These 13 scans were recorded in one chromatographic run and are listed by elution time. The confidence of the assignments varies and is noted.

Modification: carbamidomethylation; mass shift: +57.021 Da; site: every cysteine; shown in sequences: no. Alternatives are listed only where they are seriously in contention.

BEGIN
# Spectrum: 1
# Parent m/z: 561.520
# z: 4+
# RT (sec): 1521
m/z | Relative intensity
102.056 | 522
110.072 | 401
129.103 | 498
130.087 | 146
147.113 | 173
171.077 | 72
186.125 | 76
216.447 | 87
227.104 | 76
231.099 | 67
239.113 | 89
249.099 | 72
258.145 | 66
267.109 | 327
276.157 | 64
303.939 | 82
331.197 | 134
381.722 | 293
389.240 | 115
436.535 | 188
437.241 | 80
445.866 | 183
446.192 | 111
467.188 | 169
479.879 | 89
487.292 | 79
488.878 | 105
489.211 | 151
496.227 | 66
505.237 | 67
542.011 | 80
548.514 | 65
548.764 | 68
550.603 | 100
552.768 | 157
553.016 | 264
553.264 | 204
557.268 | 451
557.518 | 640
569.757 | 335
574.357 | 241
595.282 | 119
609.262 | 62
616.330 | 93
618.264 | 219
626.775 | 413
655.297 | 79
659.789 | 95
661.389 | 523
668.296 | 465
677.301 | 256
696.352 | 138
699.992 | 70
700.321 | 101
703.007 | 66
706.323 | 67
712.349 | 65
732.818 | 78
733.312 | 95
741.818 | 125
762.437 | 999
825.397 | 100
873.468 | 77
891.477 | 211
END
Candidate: no peptide assigned
Some peaks fit a peptide that may have been co-isolated: HEAEKPETSENTETSGKIEK, 4+, precursor 561.77. Ions: y1 (147.113) | b2 (267.109) | y2 (276.157) | y3 (389.240) | b4 (467.188) | y5 (574.357) | b5 (595.282) | y6 (661.389) | y7 (762.437) | y8 (891.477)

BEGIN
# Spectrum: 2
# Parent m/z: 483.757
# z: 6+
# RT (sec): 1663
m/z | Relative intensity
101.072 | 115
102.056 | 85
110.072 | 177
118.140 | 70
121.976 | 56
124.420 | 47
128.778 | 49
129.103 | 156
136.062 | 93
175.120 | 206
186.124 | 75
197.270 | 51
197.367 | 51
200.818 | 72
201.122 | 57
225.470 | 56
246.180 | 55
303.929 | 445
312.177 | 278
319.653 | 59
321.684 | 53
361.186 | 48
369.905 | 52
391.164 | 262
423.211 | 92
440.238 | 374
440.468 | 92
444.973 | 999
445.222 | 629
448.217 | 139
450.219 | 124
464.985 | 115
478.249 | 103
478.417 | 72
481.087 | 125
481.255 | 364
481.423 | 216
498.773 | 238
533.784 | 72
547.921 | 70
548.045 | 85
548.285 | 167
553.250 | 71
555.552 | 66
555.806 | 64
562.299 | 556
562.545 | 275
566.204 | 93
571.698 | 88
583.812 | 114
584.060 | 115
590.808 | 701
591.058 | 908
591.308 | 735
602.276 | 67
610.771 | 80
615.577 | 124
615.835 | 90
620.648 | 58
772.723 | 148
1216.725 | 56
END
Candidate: not identified

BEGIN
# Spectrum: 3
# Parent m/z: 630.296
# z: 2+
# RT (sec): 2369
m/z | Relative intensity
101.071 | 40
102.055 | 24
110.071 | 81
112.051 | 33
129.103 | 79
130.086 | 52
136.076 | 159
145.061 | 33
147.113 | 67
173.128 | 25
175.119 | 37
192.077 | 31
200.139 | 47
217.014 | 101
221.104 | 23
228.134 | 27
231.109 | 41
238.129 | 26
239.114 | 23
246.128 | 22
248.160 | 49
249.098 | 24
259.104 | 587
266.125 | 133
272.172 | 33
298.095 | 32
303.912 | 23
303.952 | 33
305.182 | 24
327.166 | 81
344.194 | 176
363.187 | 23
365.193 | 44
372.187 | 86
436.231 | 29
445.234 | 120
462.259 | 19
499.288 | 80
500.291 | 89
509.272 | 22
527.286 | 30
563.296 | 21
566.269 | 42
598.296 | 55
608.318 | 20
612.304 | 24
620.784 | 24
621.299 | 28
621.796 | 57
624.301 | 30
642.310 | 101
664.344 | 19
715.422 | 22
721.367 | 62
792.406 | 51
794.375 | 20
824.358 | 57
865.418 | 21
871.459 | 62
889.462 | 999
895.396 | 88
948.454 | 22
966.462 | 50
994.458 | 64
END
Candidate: unknown

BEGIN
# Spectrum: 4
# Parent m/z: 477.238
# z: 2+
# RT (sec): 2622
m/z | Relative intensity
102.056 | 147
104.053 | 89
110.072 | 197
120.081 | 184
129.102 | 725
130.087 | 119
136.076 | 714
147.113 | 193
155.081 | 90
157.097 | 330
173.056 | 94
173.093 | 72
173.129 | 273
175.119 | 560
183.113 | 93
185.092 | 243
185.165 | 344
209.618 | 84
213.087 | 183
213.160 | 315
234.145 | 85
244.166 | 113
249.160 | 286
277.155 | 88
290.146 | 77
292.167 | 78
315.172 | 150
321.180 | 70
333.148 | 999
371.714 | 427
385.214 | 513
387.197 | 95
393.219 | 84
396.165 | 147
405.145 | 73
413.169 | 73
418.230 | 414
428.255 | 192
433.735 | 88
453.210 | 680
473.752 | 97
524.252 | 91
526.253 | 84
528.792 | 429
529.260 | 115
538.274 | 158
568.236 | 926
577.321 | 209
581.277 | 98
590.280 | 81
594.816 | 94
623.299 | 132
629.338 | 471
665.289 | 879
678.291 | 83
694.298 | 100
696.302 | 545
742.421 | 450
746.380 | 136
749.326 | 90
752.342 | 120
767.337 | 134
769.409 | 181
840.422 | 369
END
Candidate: no confident match

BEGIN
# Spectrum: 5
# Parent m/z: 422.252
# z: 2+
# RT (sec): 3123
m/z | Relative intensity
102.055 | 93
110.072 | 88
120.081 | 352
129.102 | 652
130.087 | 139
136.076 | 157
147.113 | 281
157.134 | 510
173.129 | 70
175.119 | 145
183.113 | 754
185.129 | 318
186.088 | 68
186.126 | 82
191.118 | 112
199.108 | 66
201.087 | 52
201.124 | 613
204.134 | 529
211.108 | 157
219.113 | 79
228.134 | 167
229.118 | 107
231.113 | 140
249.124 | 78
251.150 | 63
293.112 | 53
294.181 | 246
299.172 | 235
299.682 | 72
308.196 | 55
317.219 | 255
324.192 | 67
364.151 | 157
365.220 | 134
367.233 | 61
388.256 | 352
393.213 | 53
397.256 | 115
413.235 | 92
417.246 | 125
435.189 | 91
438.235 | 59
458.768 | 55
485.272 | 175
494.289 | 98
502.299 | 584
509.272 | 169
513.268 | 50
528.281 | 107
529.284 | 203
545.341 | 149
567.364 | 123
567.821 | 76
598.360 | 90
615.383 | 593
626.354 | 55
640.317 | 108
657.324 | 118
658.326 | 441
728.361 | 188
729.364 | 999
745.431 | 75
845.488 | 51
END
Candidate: EVLNALGK (near certain, 98%)
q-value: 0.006
Fragment matches: y1 (147.113) | y2 (204.134) | y3 (317.219) | y4 (388.256) | y5 (502.299) | y6 (615.383) | y6++ (308.196) | b2 (229.118) | y1-H2O (129.102) | y1-NH3 (130.087) | y5-NH3 (485.272) | y6-NH3 (598.360) | y6-NH3++ (299.682) | b2-H2O (211.108) | b3-H2O (324.192) | b4-H2O (438.235) | b5-H2O (509.272) | a1 (102.055) | a2 (201.124) | internal-LNA (299.172)
Likely also present: IAEYAFK, 2+, precursor 421.23. Ions: b2 (185.129) | y2 (294.181) | y3 (365.220) | y4 (528.281) | y5 (657.324) | y6 (728.361)

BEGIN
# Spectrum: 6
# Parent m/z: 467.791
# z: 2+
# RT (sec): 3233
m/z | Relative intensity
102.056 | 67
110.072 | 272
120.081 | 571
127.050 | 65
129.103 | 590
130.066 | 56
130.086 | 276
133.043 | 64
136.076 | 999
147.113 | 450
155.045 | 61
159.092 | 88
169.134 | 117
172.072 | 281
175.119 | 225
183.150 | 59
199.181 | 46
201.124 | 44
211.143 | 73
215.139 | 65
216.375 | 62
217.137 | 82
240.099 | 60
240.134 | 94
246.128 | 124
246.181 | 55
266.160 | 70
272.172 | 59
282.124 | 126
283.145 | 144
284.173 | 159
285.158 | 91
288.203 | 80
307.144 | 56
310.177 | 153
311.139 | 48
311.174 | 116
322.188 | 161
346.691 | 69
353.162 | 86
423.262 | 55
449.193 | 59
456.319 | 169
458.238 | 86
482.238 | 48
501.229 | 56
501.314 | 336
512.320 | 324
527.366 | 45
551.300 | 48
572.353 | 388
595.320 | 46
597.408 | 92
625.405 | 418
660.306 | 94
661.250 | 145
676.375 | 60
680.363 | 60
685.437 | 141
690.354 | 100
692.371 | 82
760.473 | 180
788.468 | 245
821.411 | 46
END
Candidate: no peptide assigned

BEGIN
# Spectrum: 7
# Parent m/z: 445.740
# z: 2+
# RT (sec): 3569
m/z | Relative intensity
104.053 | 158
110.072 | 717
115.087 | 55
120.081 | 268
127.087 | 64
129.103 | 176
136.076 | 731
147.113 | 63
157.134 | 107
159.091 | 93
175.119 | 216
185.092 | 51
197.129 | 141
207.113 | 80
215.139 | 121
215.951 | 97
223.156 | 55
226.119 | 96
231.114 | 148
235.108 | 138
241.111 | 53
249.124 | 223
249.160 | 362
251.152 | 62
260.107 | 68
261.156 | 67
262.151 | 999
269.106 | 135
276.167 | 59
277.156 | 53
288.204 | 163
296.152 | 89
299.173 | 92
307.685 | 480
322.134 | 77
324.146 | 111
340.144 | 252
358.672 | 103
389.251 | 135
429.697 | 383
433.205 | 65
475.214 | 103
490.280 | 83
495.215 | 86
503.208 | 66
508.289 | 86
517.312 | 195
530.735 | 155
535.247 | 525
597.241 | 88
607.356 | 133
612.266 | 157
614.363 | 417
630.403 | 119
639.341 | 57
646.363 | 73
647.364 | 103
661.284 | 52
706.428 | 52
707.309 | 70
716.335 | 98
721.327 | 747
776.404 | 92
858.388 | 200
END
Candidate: EFPQLTR (very likely, 85%)
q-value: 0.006
Fragment matches: y1 (175.119) | y2 (276.167) | y3 (389.251) | y4 (517.312) | y5 (614.363) | y5++ (307.685) | y5-NH3++ (299.173) | a2 (249.124) | immonium F (120.081)

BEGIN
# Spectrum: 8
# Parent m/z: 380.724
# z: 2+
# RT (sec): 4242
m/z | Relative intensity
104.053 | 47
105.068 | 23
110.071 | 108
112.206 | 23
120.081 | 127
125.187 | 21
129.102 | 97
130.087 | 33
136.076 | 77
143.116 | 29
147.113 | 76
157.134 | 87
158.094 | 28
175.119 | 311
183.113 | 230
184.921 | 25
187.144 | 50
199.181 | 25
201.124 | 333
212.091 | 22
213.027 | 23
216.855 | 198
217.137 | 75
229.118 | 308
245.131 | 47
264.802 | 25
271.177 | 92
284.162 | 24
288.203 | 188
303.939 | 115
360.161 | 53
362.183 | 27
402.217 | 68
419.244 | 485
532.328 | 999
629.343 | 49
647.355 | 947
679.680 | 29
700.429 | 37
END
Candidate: unassigned

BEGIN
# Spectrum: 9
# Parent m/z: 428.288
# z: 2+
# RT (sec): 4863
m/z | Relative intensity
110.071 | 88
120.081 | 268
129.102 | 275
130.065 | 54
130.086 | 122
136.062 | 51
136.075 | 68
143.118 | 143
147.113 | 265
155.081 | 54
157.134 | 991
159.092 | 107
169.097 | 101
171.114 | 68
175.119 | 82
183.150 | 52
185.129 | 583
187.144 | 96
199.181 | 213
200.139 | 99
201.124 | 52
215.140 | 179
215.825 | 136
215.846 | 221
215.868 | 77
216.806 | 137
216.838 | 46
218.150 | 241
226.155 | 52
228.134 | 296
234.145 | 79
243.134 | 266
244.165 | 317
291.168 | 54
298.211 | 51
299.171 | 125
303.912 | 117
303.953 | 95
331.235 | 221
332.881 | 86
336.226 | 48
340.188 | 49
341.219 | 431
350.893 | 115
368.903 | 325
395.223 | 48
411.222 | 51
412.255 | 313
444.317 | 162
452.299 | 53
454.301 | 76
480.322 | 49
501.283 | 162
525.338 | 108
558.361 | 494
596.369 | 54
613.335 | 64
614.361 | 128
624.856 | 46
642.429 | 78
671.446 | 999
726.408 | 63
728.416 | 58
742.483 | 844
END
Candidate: LAINLLAK (near certain, 98%)
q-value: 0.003
Fragment matches: y1 (147.113) | y2 (218.150) | y3 (331.235) | y4 (444.317) | y5 (558.361) | y6 (671.446) | y6++ (336.226) | y7 (742.483) | b2 (185.129) | b3 (298.211) | b4 (412.255) | b5 (525.338) | y1-H2O (129.102) | y1-NH3 (130.086) | y2-H2O (200.139) | y2-NH3 (201.124) | a2 (157.134) | internal-IN (228.134) | internal-AIN (299.171) | internal-INL (341.219) | internal-INLL (454.301)

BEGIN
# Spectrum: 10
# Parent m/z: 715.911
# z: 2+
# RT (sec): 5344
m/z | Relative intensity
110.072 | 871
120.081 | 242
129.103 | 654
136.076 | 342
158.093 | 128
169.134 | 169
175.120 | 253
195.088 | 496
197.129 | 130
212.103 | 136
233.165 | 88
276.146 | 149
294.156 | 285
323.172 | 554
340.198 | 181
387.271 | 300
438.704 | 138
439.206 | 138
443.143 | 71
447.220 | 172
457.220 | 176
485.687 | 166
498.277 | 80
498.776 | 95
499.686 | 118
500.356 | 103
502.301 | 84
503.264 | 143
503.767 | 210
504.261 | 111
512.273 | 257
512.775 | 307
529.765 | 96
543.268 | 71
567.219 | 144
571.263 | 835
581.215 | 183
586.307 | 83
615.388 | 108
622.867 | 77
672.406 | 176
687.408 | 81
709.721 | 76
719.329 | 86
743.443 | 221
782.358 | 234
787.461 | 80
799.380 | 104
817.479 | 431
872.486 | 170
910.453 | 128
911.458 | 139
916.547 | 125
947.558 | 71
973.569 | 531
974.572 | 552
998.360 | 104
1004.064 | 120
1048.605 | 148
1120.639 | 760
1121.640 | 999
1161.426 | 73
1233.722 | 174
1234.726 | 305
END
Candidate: unidentified
Some peaks fit a peptide that may have been co-isolated: HGVYNPNKIFGVTTLDIVR, 3+, precursor 715.06. Ions: y1 (175.120) | b2 (195.088) | b3 (294.156) | y3 (387.271) | b4 (457.220) | y4 (502.301) | b5 (571.263) | b7 (782.358) | y7 (817.479) | b8 (910.453) | y8 (916.547) | y9 (973.569) | y10 (1120.639) | y11 (1233.722)

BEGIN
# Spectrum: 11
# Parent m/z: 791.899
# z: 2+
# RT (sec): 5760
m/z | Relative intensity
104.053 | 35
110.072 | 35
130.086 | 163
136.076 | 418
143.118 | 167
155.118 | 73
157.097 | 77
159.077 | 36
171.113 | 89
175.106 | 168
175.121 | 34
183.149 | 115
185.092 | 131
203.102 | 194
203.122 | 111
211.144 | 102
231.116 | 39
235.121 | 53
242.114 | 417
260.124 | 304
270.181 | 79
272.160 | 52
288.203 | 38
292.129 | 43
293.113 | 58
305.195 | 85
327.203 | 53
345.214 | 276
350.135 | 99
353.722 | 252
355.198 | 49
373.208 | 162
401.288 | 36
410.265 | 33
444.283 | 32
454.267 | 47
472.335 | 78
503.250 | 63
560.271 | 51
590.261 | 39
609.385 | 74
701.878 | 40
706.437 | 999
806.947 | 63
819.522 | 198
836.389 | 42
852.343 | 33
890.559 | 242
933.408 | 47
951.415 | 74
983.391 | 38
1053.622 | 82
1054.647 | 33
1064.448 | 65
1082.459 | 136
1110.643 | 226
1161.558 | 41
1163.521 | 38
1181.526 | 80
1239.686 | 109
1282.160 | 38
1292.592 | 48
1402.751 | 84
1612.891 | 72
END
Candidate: no reliable match

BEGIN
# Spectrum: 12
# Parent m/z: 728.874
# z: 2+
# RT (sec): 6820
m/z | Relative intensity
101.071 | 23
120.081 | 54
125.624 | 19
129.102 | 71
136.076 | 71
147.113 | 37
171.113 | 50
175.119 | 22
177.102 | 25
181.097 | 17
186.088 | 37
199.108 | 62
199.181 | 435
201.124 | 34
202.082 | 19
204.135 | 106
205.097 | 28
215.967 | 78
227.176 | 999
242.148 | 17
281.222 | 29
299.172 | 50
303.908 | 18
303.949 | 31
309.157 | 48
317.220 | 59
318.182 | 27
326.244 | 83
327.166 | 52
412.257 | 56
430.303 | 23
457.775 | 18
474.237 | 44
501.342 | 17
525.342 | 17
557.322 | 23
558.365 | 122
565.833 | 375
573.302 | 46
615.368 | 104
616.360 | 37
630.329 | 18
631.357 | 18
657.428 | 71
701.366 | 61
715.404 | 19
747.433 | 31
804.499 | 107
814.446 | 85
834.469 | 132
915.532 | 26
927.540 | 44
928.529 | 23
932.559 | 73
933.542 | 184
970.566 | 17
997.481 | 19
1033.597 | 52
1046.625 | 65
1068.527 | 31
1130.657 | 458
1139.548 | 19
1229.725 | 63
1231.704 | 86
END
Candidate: unidentified
Some peaks fit a peptide that may have been co-isolated: ILVPTQFVGAIIGK, 2+, precursor 728.45. Ions: y1 (147.113) | y2 (204.135) | b2 (227.176) | y3 (317.220) | b3 (326.244) | y4 (430.303) | y5 (501.342) | y6 (558.365) | y7 (657.428) | y8 (804.499) | y9 (932.559) | y10 (1033.597) | y11 (1130.657) | y12 (1229.725)

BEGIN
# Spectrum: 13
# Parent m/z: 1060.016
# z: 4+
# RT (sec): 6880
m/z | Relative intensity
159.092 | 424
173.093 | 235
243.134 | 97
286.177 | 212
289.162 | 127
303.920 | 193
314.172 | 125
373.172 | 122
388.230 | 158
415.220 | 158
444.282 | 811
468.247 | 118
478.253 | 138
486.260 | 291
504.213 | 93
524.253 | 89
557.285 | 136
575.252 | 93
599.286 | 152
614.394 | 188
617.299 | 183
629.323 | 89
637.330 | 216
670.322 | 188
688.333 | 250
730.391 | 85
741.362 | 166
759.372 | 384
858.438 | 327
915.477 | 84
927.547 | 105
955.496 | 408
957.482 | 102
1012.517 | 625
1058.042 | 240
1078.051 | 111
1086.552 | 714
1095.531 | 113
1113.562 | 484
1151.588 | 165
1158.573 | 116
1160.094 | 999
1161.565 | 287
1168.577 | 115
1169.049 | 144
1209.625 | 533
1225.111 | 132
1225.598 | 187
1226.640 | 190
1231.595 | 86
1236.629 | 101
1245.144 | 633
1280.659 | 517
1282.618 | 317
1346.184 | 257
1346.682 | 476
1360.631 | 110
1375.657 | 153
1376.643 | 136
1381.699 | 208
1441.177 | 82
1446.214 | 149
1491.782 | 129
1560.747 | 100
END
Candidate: no peptide assigned
Some peaks fit a peptide that may have been co-isolated: TAIEAMAAVFGGTQSLHTNSFDEALGLPTVK, 3+, precursor 1059.54. Ions: b2 (173.093) | b3 (286.177) | b4 (415.220) | y4 (444.282) | b6 (617.299) | b7 (688.333) | b8 (759.372) | b9 (858.438) | y9 (927.547)

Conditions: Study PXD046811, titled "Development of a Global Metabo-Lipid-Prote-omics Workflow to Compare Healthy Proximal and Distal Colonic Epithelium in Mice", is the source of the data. Species: Mus musculus. Conditions of this sample: genotype: wild type; health: healthy. Proteins were subjected to digestion with trypsin. Acquisition: HCD on Q Exactive HF-X.